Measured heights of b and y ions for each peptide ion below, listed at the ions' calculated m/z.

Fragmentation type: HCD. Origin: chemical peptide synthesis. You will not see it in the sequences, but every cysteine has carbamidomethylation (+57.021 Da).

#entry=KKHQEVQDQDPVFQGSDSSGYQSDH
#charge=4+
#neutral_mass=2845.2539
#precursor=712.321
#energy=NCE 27
129.102 / 28 = b2++
156.077 / 49 = y1+
271.104 / 5 = y2+
325.132 / 2 = y5++
358.136 / 10 = y3+
440.675 / 4 = y8++
445.221 / 8 = b11+++
486.194 / 13 = y4+
497.259 / 3 = b8++
527.267 / 4 = b13+++
561.289 / 5 = b9++
588.960 / 7 = b15+++
618.802 / 39 = b10++
649.258 / 9 = y5+
667.328 / 27 = b11++
706.279 / 55 = y6+
716.863 / 100 = b12++
790.397 / 41 = b13++
793.311 / 19 = y7+
830.382 / 4 = b22+++
854.426 / 16 = b14++
859.393 / 6 = b23+++
880.343 / 16 = y8+
882.937 / 9 = b15++
983.966 / 5 = b17++
995.370 / 12 = y9+
1082.402 / 5 = y10+
1139.424 / 14 = y11+

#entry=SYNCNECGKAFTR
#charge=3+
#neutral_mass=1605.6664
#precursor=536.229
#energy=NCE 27
175.119 / 1 = y1+
251.103 / 9 = b2+
276.167 / 2 = y2+
340.198 / 1 = y6++
365.146 / 1 = b3+
420.213 / 4 = y7++
423.235 / 2 = y3+
484.735 / 2 = y8++
494.272 / 5 = y4+
541.756 / 8 = y9++
621.771 / 27 = y10++
678.793 / 100 = y11++
760.324 / 3 = y12++
839.419 / 3 = y7+
968.462 / 2 = y8+
1082.505 / 2 = y9+

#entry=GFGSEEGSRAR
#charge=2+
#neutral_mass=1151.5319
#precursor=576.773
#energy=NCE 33
175.119 / 69 = y1+
205.097 / 72 = b2+
246.156 / 27 = y2+
262.119 / 42 = b3+
273.659 / 66 = y5++
338.180 / 78 = y6++
349.151 / 12 = b4+
402.257 / 3 = y3+
402.702 / 11 = y7++
446.218 / 35 = y8++
474.728 / 100 = y9++
478.193 / 6 = b5+
489.289 / 5 = y4+
546.311 / 50 = y5+
548.263 / 45 = y10++
607.236 / 7 = b6+
675.353 / 23 = y6+
804.396 / 12 = y7+
891.428 / 8 = y8+
907.390 / 22 = b9+
948.449 / 27 = y9+
978.428 / 21 = b10+

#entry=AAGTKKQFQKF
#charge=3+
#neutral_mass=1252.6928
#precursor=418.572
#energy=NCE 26
143.081 / 16 = b2+
166.086 / 7 = y1+
200.103 / 1 = b3+
294.181 / 8 = y2+
343.203 / 1 = b7++
416.737 / 3 = b8++
477.282 / 4 = y7++
527.806 / 5 = y8++
544.814 / 7 = b10++
556.317 / 100 = y9++
569.308 / 3 = y4+
591.835 / 48 = y10++
697.367 / 2 = y5+
825.462 / 3 = y6+

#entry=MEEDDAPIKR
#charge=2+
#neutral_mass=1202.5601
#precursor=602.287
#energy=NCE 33
175.119 / 48 = y1+
261.090 / 77 = b2+
292.698 / 6 = y5++
303.214 / 6 = y2+
390.133 / 7 = b3+
407.725 / 7 = y7++
472.246 / 31 = y8++
513.351 / 67 = y4+
536.767 / 36 = y9++
584.388 / 66 = y5+
699.415 / 42 = y6+
814.442 / 53 = y7+
943.484 / 100 = y8+
1072.527 / 27 = y9+

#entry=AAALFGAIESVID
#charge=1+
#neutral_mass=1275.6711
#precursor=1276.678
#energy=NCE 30
143.081 / 5 = b2+
214.119 / 30 = b3+
247.129 / 6 = y2+
327.203 / 31 = b4+
474.271 / 17 = b5+
531.293 / 60 = b6+
602.330 / 100 = b7+
715.414 / 34 = b8+
844.456 / 17 = b9+
931.488 / 6 = b10+

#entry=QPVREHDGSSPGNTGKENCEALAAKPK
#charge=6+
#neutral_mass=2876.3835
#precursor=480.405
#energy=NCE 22
147.113 / 4 = y1+
244.166 / 9 = y2+
257.671 / 8 = y5++
314.213 / 15 = y6++
329.848 / 3 = y9+++
349.732 / 8 = y7++
365.172 / 5 = b10+++
372.261 / 3 = y3+
414.253 / 6 = y8++
416.530 / 9 = b12+++
443.298 / 25 = y4+
454.545 / 10 = b13+++
472.582 / 63 = y13+++
488.227 / 6 = b14+++
494.268 / 3 = y9++
503.739 / 10 = b9++
506.264 / 82 = y14+++
514.335 / 70 = y5+
544.279 / 80 = y15+++
547.255 / 100 = b10++
551.290 / 4 = y10++
563.286 / 49 = y16+++
595.637 / 33 = y17+++
624.292 / 40 = b12++
627.419 / 32 = y6+
681.313 / 11 = b13++
698.456 / 17 = y7+
708.369 / 12 = y13++
758.893 / 5 = y14++

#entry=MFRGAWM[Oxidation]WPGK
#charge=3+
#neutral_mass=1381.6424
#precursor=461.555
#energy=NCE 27
147.113 / 13 = y1+
151.097 / 1 = y3++
204.134 / 13 = y2+
218.112 / 1 = b3++
244.137 / 3 = y4++
279.116 / 1 = b2+
282.142 / 1 = b5++
301.187 / 74 = y3+
317.655 / 3 = y5++
375.181 / 12 = b6++
410.694 / 4 = y6++
435.217 / 3 = b3+
446.213 / 7 = y7++
448.699 / 14 = b7++
487.266 / 38 = y4+
492.239 / 2 = b4+
541.739 / 2 = b8++
552.774 / 16 = y9++
563.276 / 20 = b5+
626.308 / 100 = y10++
634.302 / 20 = y5+
749.355 / 19 = b6+
820.381 / 3 = y6+
896.391 / 14 = b7+
948.440 / 1 = y8+
1082.470 / 1 = b8+

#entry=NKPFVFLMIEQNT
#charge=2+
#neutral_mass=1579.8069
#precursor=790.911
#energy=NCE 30
120.066 / 15 = y1+
234.108 / 51 = y2+
243.145 / 45 = b2+
362.167 / 33 = y3+
423.747 / 16 = b7++
487.266 / 19 = b4+
489.267 / 22 = b8++
491.210 / 8 = y4+
545.810 / 7 = b9++
586.335 / 40 = b5+
610.331 / 5 = b10++
674.360 / 5 = b11++
733.403 / 34 = b6+
846.487 / 60 = b7+
977.528 / 100 = b8+
1090.612 / 58 = b9+
1219.654 / 42 = b10+
1338.676 / 5 = y11+
1347.713 / 22 = b11+

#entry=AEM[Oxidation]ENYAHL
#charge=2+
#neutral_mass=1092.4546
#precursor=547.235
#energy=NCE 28
132.102 / 3 = y1+
201.087 / 86 = b2+
269.161 / 68 = y2+
309.156 / 1 = y5++
340.198 / 37 = y3+
348.122 / 26 = b3+
373.677 / 1 = y6++
447.195 / 100 = y7++
477.165 / 7 = b4+
481.687 / 8 = b8++
503.261 / 36 = y4+
511.716 / 17 = y8++
591.208 / 4 = b5+
617.304 / 53 = y5+
746.347 / 76 = y6+
754.271 / 5 = b6+
825.308 / 3 = b7+
893.382 / 95 = y7+
962.367 / 1 = b8+
1022.425 / 4 = y8+

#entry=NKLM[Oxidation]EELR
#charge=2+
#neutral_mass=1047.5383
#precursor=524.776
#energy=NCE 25
175.119 / 8 = y1+
243.145 / 31 = b2+
288.203 / 10 = y2+
356.229 / 24 = b3+
403.707 / 2 = y6++
417.246 / 6 = y3+
467.755 / 32 = y7++
503.265 / 5 = b4+
546.288 / 13 = y4+
632.307 / 4 = b5+
693.324 / 50 = y5+
761.350 / 5 = b6+
806.408 / 100 = y6+
874.434 / 3 = b7+

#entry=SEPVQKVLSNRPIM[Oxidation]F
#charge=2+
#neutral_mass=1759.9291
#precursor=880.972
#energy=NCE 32
166.086 / 4 = y1+
217.082 / 22 = b2+
313.122 / 11 = y2+
314.135 / 25 = b3+
413.203 / 16 = b4+
523.258 / 16 = y4+
541.262 / 9 = b5+
610.845 / 6 = y10++
669.357 / 3 = b6+
674.874 / 12 = y11++
679.360 / 6 = y5+
724.408 / 4 = y12++
724.915 / 4 = b13++
768.425 / 24 = b7+
772.935 / 100 = y13++
793.403 / 15 = y6+
880.435 / 92 = y7+
993.519 / 87 = y8+
1092.587 / 75 = y9+
1220.682 / 41 = y10+
1238.685 / 5 = b11+
1348.741 / 26 = y11+
1447.809 / 5 = y12+
1448.822 / 4 = b13+
1544.862 / 6 = y13+

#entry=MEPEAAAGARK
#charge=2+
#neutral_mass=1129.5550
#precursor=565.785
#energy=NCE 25
147.113 / 1 = y1+
261.090 / 10 = b2+
303.214 / 1 = y2+
358.143 / 1 = b3+
374.251 / 1 = y3+
387.217 / 1 = y8++
431.272 / 2 = y4+
435.743 / 100 = y9++
487.186 / 1 = b4+
492.732 / 1 = b10++
500.265 / 3 = y10++
502.310 / 3 = y5+
558.223 / 1 = b5+
573.347 / 3 = y6+
629.260 / 1 = b6+
644.384 / 4 = y7+
700.297 / 1 = b7+
773.426 / 1 = y8+
828.356 / 1 = b9+
870.479 / 17 = y9+
984.457 / 1 = b10+
999.522 / 1 = y10+